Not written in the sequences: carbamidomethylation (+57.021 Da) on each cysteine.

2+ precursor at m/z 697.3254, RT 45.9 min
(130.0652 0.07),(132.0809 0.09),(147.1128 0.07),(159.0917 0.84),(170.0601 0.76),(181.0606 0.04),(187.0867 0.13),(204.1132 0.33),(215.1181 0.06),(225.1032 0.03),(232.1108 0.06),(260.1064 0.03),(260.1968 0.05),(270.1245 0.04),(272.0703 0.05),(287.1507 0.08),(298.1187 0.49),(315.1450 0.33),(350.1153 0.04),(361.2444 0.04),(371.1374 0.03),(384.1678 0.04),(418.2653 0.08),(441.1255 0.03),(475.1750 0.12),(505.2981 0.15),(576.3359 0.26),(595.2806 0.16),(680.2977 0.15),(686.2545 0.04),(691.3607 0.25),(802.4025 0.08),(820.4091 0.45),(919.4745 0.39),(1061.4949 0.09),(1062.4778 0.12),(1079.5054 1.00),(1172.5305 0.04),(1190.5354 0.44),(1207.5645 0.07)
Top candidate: WQCVEDASGTLK
Conf.: 99%
PTMs: only the fixed ones
Intensity explained: 73%
Bond coverage: 11 of 11
From protein: Extracellular sulfatase Sulf-2 (Sulf2, Q8CFG0)
Protein's organism: Mus musculus
Identified fragments:
(130.0652 0.07) [unassigned],(132.0809 0.09) [unassigned],(147.1128 0.07) [y(1)],(159.0917 0.84) [immonium W],(170.0601 0.76) [unassigned],(181.0606 0.04) [unassigned],(187.0867 0.13) [unassigned],(204.1132 0.33) [unassigned],(215.1181 0.06) [unassigned],(225.1032 0.03) [unassigned],(232.1108 0.06) [int(CV-CO)],(260.1064 0.03) [int(CV)],(260.1968 0.05) [y(2)],(270.1245 0.04) [unassigned],(272.0703 0.05) [unassigned],(287.1507 0.08) [a(2)],(298.1187 0.49) [b(2)-NH3],(315.1450 0.33) [b(2)],(350.1153 0.04) [unassigned],(361.2444 0.04) [y(3)],(371.1374 0.03) [unassigned],(384.1678 0.04) [unassigned],(418.2653 0.08) [y(4)],(441.1255 0.03) [unassigned],(475.1750 0.12) [b(3)],(505.2981 0.15) [y(5)],(576.3359 0.26) [y(6)],(595.2806 0.16) [y(11)-H2O^2+],(680.2977 0.15) [unassigned],(686.2545 0.04) [b(5)-NH3],(691.3607 0.25) [y(7)],(802.4025 0.08) [unassigned],(820.4091 0.45) [y(8)],(919.4745 0.39) [y(9)],(1061.4949 0.09) [y(10)-H2O],(1062.4778 0.12) [y(10)-NH3],(1079.5054 1.00) [y(10)],(1172.5305 0.04) [unassigned],(1190.5354 0.44) [y(11)-NH3],(1207.5645 0.07) [y(11)]

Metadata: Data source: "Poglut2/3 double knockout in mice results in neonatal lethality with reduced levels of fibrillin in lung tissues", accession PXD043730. Taxon: Mus musculus. The sample was digested using trypsin. Note that the data were acquired on Q Exactive with HCD fragmentation.